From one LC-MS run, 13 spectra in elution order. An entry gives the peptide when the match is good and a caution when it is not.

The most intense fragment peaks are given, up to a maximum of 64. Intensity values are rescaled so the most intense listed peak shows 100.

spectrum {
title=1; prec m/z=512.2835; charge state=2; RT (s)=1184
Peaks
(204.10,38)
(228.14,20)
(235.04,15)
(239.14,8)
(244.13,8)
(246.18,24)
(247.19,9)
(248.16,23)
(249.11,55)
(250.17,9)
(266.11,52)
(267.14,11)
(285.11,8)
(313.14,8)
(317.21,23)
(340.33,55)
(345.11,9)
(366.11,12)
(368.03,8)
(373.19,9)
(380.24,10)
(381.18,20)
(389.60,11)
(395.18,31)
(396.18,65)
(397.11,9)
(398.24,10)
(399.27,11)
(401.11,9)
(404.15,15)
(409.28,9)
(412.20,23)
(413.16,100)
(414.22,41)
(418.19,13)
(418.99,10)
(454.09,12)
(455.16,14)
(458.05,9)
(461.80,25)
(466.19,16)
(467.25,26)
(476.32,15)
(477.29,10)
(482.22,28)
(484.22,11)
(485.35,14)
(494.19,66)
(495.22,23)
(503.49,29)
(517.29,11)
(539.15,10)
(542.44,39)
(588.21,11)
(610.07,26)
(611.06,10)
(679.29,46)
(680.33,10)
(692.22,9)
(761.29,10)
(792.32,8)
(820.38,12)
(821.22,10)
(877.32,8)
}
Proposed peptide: TSGVHGAPLGK, 99%
Calculated monoisotopic mass: 1022.5509 Da
Precursor error: +1.5 ppm
Matched intensity: 34%
Source protein: Transketolase (tkt, P45694)
Location: 258-268
Taxon: Bacillus subtilis
Peptide ends: one end was not made by the enzyme
Ions assigned: 204.10 is y2; 228.14 is b3-H2O; 246.18 is b3; 317.21 is y3; 340.33 is y7 2+; 345.11 is b4; 396.18 is y4-H2O; 397.11 is y4-H2O isotope; 482.22 is b5; 485.35 is y5; 503.49 is parent-H2O 2+; 539.15 is b6; 542.44 is y6; 679.29 is y7; 680.33 is y7 isotope; 792.32 is a9; 820.38 is b9; 877.32 is b10

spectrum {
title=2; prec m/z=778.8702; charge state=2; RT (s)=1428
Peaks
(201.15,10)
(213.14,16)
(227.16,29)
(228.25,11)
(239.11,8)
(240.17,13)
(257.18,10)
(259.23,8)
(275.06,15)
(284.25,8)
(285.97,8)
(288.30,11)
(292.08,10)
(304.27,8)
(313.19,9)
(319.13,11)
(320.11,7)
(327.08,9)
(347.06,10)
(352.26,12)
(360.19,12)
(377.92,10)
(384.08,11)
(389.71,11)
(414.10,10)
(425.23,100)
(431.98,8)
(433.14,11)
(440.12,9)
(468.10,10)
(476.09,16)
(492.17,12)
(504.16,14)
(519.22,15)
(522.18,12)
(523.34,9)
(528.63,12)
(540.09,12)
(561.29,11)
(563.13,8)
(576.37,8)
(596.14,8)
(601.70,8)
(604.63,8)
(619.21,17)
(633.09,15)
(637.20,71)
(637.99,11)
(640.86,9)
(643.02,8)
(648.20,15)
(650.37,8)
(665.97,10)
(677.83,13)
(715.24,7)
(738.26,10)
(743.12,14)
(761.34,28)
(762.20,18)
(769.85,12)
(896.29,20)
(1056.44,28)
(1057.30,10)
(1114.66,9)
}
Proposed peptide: IIGGC(+57.02)C(+57.02)GTTPN(+0.98)HIR, 99%
Calculated monoisotopic mass: 1555.7235 Da
Precursor error: +1.5 ppm
Matched intensity: 44%
Source protein: Bifunctional homocysteine S-methyltransferase/5,10-methylenetetrahydrofolate reductase (yitJ, O06745)
Location: 261-274
Taxon: Bacillus subtilis
Ions assigned: 227.16 is b2; 284.25 is b3; 288.30 is y2; 313.19 is a4; 425.23 is y3; 522.18 is y4-H2O; 528.63 is y9 2+; 540.09 is y4; 619.21 is y5-H2O; 633.09 is a6; 637.20 is y5; 643.02 is b6-H2O; 665.97 is y12 2+; 738.26 is y6; 769.85 is parent-H2O 2+; 896.29 is y8; 1056.44 is y9; 1057.30 is y9 isotope

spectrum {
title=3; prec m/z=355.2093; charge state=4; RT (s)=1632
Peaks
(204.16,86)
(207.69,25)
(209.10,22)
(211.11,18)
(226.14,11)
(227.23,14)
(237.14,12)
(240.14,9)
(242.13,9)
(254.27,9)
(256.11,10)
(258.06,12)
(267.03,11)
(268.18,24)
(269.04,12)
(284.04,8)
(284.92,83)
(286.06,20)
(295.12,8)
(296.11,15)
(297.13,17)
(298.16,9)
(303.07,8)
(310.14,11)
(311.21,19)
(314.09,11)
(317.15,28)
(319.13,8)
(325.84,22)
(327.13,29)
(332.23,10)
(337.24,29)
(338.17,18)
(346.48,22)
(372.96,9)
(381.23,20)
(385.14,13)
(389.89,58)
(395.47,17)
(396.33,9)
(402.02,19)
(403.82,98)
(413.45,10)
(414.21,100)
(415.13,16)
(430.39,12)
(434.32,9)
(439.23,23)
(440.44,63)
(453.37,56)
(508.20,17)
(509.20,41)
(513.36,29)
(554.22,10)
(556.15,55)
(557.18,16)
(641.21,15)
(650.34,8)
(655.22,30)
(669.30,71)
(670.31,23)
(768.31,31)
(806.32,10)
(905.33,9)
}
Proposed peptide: VDK(+70.04)AGNIHVPIGK, 75%
Ions assigned: 204.16 is y2; 317.15 is y3; 325.84 is y6 2+; 385.14 is a3 or b7 2+; 414.21 is y4; 415.13 is y4 isotope; 439.23 is y8 2+; 440.44 is y12 3+; 453.37 is b8 2+; 513.36 is y5; 650.34 is y6; 655.22 is b6; 768.31 is b7; 905.33 is b8

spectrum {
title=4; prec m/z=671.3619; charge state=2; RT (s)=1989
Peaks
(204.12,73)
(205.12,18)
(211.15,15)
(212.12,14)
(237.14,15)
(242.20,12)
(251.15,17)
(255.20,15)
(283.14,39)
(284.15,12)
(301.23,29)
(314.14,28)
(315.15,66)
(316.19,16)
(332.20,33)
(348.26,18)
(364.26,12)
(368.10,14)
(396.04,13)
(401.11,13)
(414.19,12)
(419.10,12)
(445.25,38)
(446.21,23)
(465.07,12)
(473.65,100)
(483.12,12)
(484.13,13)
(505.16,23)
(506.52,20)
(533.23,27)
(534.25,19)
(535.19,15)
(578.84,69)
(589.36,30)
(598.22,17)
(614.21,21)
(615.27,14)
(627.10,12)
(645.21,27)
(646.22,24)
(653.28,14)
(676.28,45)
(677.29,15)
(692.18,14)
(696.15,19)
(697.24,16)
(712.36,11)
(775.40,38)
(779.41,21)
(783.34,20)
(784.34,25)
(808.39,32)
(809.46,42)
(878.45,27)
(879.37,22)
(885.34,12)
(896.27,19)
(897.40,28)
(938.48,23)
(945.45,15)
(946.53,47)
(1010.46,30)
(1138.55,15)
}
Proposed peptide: none found

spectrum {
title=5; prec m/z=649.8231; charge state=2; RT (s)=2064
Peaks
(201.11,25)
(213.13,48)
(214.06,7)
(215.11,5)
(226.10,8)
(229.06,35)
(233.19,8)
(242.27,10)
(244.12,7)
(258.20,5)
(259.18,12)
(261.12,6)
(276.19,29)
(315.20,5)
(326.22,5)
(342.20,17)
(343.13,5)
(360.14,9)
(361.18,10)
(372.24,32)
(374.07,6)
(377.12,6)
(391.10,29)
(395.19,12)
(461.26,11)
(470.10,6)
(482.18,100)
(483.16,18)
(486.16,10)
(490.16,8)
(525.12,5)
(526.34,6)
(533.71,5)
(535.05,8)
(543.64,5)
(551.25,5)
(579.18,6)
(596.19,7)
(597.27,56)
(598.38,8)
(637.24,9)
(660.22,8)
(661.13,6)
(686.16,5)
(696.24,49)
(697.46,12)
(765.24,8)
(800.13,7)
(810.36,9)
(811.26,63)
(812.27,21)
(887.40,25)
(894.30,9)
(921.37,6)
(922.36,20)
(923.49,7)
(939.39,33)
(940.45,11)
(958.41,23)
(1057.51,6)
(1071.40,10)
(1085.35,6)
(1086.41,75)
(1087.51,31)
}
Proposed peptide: VIFQDVN(+0.98)SGYR, 95%
Calculated monoisotopic mass: 1297.6303 Da
Precursor error: +1.1 ppm
Matched intensity: 60%
Source protein: Large ribosomal subunit protein bL31B (rpmE2, O34967)
Location: 12-22
Taxon: Bacillus subtilis
Ions assigned: 213.13 is b2; 342.20 is b3-H2O; 360.14 is b3; 377.12 is y3-H2O; 395.19 is y3; 461.26 is y8-H2O 2+; 482.18 is y4; 483.16 is y4 isotope; 543.64 is y9 2+; 579.18 is y5-H2O; 597.27 is y5; 598.38 is y5 isotope; 696.24 is y6; 811.26 is y7; 812.27 is y7 isotope; 887.40 is b8-NH3; 921.37 is y8-H2O; 922.36 is y8-NH3; 923.49 is y8-NH3 isotope; 939.39 is y8; 940.45 is y8 isotope; 1086.41 is y9; 1087.51 is y9 isotope

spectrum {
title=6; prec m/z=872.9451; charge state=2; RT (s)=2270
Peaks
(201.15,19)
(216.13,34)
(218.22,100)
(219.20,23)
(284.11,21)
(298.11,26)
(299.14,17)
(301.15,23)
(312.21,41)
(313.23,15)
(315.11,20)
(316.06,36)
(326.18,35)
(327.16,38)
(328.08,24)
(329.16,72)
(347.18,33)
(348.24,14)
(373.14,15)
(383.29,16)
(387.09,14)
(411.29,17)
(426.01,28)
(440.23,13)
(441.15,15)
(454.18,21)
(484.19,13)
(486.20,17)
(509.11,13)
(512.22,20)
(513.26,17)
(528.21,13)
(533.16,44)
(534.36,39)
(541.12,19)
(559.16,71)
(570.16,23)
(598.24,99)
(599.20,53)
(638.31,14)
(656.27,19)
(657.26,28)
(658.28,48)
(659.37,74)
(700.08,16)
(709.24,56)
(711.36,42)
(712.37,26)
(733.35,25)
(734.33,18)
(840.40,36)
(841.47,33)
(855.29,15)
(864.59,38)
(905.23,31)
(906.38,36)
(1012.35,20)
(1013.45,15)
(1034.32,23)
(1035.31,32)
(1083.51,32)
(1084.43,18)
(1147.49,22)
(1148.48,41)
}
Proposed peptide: GSALK(+70.04)ALEGDAEWEAK, 80%
Ions assigned: 201.15 is y2-NH3; 216.13 is b3; 218.22 is y2; 301.15 is a4; 329.16 is b4; 347.18 is y3; 533.16 is y4; 570.16 is a6; 598.24 is b6; 711.36 is b7; 733.35 is y6; 840.40 is b8; 905.23 is y8; 1012.35 is b10; 1013.45 is b10 isotope; 1034.32 is y9; 1083.51 is b11; 1084.43 is b11 isotope; 1147.49 is y10

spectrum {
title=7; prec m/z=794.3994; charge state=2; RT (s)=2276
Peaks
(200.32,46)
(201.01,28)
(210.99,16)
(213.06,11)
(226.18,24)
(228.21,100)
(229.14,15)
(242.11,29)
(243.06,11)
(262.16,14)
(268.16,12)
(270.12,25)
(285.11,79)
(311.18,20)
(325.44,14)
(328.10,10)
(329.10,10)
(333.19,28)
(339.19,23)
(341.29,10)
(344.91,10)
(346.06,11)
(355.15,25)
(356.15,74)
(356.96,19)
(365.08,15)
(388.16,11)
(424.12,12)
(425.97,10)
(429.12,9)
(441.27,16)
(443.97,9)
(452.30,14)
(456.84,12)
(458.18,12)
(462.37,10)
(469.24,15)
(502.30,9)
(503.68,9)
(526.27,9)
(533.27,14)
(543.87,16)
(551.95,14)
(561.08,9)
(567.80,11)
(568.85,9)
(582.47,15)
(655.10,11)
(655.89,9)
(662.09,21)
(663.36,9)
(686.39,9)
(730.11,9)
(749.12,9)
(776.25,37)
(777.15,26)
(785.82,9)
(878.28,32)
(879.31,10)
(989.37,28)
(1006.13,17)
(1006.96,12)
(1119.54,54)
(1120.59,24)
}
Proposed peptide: NIGAILQTDQ(+0.98)AEADK, 98%
Calculated monoisotopic mass: 1586.7788 Da
Precursor error: +3.4 ppm
Matched intensity: 55%
Source protein: Flotillin-like protein FloA (floA, P54466)
Location: 230-244
Taxon: Bacillus subtilis
Ions assigned: 200.32 is a2; 210.99 is b2-NH3; 228.21 is b2; 262.16 is y2; 268.16 is b3-NH3; 285.11 is b3; 328.10 is a4; 333.19 is y3; 339.19 is b4-NH3; 356.15 is b4; 356.96 is b4 isotope; 441.27 is a5; 452.30 is b5-NH3; 462.37 is y4; 469.24 is b5; 503.68 is y9 2+; 533.27 is y5; 582.47 is b6; 662.09 is y6; 878.28 is y8; 879.31 is y8 isotope; 989.37 is y9-NH3; 1119.54 is y10; 1120.59 is y10 isotope

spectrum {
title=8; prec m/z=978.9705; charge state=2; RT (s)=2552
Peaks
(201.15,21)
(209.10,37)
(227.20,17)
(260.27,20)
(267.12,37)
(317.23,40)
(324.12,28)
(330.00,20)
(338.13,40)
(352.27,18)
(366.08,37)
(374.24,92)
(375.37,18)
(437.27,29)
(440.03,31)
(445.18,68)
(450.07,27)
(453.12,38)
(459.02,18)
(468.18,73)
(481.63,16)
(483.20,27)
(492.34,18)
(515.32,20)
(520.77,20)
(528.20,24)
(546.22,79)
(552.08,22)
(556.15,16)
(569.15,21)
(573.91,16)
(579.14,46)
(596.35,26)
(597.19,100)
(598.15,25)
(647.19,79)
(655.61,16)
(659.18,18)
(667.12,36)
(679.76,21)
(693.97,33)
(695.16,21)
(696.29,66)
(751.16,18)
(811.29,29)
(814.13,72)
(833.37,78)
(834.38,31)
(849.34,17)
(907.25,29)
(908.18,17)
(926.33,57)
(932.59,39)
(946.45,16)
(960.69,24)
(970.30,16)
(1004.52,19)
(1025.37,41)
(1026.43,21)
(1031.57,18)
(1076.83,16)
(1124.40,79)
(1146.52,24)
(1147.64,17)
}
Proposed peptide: SGN(+0.98)AHEVDDVVWTTAGGIK, 90%
Calculated monoisotopic mass: 1955.9225 Da
Precursor error: +2.0 ppm
Matched intensity: 56%
Source protein: Probable siderophore-binding lipoprotein YfiY (yfiY, O31567)
Location: 290-308
Taxon: Bacillus subtilis
Ions assigned: 260.27 is y2; 317.23 is y3; 374.24 is y4; 375.37 is y4 isotope; 445.18 is y5; 450.07 is b5-H2O; 468.18 is b5; 546.22 is y6; 569.15 is a6; 573.91 is y11 2+; 579.14 is b6-H2O; 597.19 is b6; 598.15 is b6 isotope; 696.29 is b7; 811.29 is b8; 814.13 is y15 2+; 833.37 is y8; 834.38 is y8 isotope; 849.34 is y16 2+ or b17 2+; 926.33 is b9; 932.59 is y9; 1025.37 is b10; 1026.43 is b10 isotope; 1031.57 is y10; 1124.40 is b11; 1146.52 is y11; 1147.64 is y11 isotope

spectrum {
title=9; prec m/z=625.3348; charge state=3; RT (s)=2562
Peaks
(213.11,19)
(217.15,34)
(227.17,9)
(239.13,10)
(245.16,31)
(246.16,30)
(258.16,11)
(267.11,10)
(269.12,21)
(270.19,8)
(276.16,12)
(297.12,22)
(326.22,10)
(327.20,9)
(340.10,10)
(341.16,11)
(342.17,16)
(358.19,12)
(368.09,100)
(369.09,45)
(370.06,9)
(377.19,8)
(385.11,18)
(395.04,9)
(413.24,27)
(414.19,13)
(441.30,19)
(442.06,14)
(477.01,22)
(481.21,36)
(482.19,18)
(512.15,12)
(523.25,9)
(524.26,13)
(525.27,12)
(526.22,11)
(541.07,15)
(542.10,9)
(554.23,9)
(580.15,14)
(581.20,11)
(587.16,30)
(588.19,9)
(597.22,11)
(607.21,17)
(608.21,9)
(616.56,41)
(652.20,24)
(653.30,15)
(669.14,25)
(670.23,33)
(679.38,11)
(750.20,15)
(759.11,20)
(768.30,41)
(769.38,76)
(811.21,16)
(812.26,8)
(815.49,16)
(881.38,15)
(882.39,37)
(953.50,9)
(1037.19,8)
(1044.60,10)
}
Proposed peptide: PFLTGNSLTDIKPEDVK, 50%
Ions assigned: 217.15 is a2; 227.17 is b2-H2O; 245.16 is b2; 340.10 is b3-H2O; 358.19 is b3; 441.30 is b4-H2O; 587.16 is y5; 588.19 is y5 isotope; 759.11 is y14 2+; 1044.60 is y9

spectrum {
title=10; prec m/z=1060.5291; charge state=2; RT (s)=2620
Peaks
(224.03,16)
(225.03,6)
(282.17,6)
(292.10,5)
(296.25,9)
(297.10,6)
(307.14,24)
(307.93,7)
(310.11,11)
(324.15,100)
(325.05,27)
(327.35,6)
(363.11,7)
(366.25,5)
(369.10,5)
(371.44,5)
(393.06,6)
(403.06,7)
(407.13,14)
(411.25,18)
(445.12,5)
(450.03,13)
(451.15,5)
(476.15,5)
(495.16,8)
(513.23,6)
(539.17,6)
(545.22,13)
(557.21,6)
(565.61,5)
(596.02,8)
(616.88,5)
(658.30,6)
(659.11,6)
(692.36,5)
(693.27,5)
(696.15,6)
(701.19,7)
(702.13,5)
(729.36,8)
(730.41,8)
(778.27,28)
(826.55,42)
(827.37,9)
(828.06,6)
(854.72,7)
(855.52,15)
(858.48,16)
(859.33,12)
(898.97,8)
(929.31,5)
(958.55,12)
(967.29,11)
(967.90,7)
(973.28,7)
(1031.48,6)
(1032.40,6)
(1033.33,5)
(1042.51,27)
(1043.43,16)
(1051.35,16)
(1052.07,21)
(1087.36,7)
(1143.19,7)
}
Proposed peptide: WHSGPPPLC(+57.02)NDEAITGLVR via the M+1 peak, 98%
Calculated monoisotopic mass: 2118.0317 Da
Matched intensity: 39%
Source protein: N-acetyl-L-cysteine deacetylase (sndA, O34980)
Location: 317-335
Taxon: Bacillus subtilis
Ions assigned: 296.25 is a2; 324.15 is b2; 393.06 is b3-H2O; 411.25 is b3; 450.03 is b4-H2O; 451.15 is b4-H2O isotope; 545.22 is y5; 658.30 is y6; 778.27 is y14 2+; 826.55 is y15 2+; 858.48 is y8; 967.29 is y18 2+; 1032.40 is b9; 1051.35 is parent-H2O 2+

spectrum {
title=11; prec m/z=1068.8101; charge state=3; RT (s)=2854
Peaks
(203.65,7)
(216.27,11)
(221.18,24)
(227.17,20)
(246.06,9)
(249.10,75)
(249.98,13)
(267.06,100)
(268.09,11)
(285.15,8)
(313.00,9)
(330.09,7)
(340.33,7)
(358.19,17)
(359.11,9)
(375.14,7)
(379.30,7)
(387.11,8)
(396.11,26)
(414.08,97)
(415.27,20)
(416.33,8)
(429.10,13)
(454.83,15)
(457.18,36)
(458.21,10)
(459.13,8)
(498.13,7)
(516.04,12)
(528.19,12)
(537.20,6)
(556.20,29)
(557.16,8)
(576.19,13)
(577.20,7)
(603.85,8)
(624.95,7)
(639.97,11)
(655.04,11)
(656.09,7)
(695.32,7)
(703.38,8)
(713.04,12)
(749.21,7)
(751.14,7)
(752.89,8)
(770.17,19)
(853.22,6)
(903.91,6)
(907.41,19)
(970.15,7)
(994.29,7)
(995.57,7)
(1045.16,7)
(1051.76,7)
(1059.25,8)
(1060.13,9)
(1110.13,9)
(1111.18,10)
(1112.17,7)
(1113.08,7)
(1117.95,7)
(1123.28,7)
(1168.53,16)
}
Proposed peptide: EHFPEMVVVADTC(+57.02)LC(+57.02)EYTDHGHC(+57.02)GLVK via the M+1 peak, 90%
Calculated monoisotopic mass: 3202.3980 Da
Matched intensity: 46%
Source protein: Delta-aminolevulinic acid dehydratase (hemB, P30950)
Location: 108-134
Taxon: Bacillus subtilis
Ions assigned: 246.06 is y2; 249.10 is b2-H2O; 267.06 is b2; 396.11 is b3-H2O; 414.08 is b3; 415.27 is b3 isotope; 576.19 is y5; 639.97 is b5; 695.32 is y6-H2O; 713.04 is y6 or y18 3+; 749.21 is b13-H2O 2+; 770.17 is y7; 907.41 is y8; 1117.95 is y19 2+; 1123.28 is y10

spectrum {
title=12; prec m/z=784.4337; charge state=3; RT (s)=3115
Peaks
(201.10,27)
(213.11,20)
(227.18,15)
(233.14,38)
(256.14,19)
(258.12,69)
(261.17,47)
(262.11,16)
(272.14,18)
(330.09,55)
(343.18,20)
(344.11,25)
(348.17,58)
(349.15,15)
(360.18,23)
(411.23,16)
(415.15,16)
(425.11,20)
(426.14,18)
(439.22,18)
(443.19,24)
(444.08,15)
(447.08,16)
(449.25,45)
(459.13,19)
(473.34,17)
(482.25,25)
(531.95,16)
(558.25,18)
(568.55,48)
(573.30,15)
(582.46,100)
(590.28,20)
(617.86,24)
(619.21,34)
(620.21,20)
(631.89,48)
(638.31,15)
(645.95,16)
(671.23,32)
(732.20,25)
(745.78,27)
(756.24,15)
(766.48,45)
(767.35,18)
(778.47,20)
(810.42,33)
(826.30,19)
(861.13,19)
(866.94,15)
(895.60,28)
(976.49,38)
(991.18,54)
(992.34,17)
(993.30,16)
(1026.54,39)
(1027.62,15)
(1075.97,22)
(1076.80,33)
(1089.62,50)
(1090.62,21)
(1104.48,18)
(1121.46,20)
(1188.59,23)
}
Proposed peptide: no reliable match

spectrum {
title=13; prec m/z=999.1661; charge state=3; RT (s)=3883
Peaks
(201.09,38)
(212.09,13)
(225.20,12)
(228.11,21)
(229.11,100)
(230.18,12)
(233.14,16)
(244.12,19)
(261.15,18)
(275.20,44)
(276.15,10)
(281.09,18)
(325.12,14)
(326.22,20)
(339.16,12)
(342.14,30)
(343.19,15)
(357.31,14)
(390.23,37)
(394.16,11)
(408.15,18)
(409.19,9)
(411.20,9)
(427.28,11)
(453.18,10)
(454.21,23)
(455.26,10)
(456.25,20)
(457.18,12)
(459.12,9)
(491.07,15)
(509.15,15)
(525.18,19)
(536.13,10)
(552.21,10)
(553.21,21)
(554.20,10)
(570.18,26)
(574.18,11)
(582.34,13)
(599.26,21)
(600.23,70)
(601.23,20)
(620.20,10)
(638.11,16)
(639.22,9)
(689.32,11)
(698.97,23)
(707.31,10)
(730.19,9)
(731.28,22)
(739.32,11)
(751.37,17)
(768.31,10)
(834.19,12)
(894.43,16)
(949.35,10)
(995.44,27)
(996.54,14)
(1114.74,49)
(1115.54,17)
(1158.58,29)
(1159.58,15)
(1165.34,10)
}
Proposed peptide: VELNNPTPYFTELTAFYTYMPIN(+0.98)KK, 95%
Calculated monoisotopic mass: 2994.4725 Da
Precursor error: +1.3 ppm
Matched intensity: 53%
Source protein: Oligopeptide ABC transporter periplasmic oligopeptide-binding protein OppA (oppA, A0A165B611)
Location: 172-196
Taxon: Bacillus subtilis
Ions assigned: 201.09 is a2; 229.11 is b2; 275.20 is y2; 342.14 is b3; 390.23 is y3; 456.25 is b4; 552.21 is b5-H2O; 553.21 is b5-NH3; 554.20 is b5-NH3 isotope; 570.18 is b5; 582.34 is y5-H2O; 600.23 is y5; 601.23 is y5 isotope; 731.28 is y6; 739.32 is y12 2+; 768.31 is b7; 894.43 is y7; 995.44 is y8; 996.54 is y8 isotope; 1114.74 is y18 2+; 1158.58 is y9; 1159.58 is y9 isotope; 1165.34 is y19 2+

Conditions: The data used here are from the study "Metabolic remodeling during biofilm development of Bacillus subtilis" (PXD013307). Taxonomy: Bacillus subtilis subsp. subtilis NCIB 3610 = ATCC 6051 = DSM 10. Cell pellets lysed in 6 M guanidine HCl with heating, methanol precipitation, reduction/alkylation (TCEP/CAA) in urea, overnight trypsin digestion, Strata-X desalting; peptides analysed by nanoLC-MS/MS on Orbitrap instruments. Conditions of this sample: strain: NCIB 3610; material: pellicle biofilm cells; time: 28 h. Digestion protease: trypsin. Dissociation method: HCD. Expect fragment mass errors of up to 0.5 m/z.